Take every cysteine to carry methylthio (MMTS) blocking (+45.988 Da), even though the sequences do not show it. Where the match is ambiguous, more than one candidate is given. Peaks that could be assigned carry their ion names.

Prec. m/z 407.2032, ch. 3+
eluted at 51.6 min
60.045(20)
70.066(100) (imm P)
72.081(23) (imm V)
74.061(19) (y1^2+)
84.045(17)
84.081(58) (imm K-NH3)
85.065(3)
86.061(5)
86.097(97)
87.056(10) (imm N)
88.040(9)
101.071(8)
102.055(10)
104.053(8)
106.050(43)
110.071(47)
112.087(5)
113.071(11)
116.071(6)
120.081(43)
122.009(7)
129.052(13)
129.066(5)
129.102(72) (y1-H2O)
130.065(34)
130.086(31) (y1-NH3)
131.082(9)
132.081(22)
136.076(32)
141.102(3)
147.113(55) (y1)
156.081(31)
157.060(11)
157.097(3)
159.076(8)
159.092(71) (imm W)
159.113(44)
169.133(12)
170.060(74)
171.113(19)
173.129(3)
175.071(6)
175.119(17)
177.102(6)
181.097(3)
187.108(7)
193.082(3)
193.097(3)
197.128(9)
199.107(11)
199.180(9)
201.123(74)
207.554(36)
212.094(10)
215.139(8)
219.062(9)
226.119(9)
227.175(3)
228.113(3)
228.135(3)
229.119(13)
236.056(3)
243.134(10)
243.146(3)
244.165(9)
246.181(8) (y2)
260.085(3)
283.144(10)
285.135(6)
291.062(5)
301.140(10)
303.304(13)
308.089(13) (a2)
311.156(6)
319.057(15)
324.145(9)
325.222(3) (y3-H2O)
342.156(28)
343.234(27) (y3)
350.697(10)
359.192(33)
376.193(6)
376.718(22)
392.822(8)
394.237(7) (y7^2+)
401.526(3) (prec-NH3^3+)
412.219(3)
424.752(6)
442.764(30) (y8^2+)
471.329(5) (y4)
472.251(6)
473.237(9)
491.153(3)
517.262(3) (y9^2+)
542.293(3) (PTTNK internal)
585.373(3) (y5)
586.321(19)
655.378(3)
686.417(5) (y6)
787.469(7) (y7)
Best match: WCPTTNKPVK
Confidence: 99%
Lower-ranked matches: nothing close
Explained intensity: 32% | Observed mass: 1218.588 Da

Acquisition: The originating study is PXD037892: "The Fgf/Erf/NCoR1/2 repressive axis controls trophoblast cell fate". The sample under study is from Mus musculus. Peptides were produced with trypsin as the protease. Fragmentation type: HCD.